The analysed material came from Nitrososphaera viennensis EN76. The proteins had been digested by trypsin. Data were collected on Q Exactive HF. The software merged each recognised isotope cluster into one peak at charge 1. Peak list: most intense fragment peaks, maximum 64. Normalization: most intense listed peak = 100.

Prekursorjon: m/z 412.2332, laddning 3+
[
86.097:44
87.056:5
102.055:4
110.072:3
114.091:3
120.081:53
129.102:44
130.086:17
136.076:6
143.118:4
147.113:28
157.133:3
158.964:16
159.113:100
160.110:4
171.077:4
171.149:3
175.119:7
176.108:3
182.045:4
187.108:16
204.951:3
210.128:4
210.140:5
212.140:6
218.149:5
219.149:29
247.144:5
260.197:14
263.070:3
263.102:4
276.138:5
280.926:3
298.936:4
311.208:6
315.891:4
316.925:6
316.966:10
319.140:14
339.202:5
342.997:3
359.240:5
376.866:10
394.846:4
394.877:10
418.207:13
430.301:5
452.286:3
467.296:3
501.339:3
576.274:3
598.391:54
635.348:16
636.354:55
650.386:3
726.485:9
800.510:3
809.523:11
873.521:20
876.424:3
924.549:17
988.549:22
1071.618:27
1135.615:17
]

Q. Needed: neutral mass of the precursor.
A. The calculation (m/z − 1.00728) × 3 returns 1233.678 Da.

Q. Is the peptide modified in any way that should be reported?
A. Yes, list oxidation on M4.

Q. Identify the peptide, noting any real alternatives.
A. VFDM(ox)KPAGIIK
Estimated confidence: 0.99

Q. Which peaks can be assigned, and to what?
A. {"86.097": "immonium L/I", "120.081": "immonium F", "129.102": "y1-H2O", "130.086": "y1-NH3", "147.113": "y1", "219.149": "a2", "247.144": "b2", "260.197": "y2", "339.202": "internal-PAGI", "430.301": "y4", "452.286": "internal-PAGII", "501.339": "y5", "598.391": "y6", "726.485": "y7", "809.523": "y8-CH4SO", "873.521": "y8", "924.549": "y9-CH4SO", "988.549": "y9", "1071.618": "y10-CH4SO", "1135.615": "y10"}

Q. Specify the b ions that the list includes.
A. b2.

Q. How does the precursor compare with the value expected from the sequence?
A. The expected m/z is 412.2337, making the error -1.1 ppm.

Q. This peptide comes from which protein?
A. Methionine adenosyltransferase (metK, A0A060HM19), residues 333 to 343.